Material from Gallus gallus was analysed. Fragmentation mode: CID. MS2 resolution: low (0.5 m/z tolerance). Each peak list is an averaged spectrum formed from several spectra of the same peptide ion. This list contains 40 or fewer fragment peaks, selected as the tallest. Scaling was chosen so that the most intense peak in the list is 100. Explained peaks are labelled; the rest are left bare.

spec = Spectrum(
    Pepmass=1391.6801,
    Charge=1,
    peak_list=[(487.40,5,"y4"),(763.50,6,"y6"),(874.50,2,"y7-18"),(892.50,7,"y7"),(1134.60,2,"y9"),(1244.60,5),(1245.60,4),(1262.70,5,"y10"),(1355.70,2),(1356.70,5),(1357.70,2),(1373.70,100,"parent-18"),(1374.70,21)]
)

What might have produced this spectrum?
1) EQLEEFEAQLR | 99%